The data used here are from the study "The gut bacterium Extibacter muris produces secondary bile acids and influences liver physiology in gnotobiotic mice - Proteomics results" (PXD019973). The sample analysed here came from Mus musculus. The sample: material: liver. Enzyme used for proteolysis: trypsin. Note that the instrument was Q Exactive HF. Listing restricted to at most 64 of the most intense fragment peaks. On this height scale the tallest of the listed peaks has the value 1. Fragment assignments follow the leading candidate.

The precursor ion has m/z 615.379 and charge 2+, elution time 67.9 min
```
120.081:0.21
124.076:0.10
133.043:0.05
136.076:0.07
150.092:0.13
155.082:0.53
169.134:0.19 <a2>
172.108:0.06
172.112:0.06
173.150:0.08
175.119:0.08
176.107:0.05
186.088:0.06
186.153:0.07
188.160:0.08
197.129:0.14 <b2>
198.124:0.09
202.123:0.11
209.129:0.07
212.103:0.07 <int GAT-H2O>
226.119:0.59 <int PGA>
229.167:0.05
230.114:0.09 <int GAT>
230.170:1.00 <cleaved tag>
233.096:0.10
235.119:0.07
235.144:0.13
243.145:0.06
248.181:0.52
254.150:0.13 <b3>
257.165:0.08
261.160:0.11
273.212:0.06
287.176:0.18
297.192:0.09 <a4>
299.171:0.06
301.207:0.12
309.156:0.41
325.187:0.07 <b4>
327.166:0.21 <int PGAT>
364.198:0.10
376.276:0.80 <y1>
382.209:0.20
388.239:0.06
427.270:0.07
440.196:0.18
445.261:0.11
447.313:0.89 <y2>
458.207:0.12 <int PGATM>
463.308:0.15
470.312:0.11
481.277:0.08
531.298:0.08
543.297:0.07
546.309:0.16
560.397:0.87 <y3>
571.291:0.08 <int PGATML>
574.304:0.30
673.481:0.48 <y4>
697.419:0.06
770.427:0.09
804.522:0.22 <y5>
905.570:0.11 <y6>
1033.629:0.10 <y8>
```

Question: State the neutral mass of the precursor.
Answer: M = (m/z − 1.00728) × 2 = 1228.743 Da.

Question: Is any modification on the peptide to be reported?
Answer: Yes, it is modified: a TMT 6/10/11-plex tag on K10.

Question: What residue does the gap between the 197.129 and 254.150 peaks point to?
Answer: Observed 57.021, residue mass 57.021, matched to glycine (G).

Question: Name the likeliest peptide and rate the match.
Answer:
1. VPGATMLLAK(tmt) (99%)

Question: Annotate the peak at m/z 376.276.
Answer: The peak at m/z 376.276 belongs to y1, i.e. the last residue (K), charge 1+.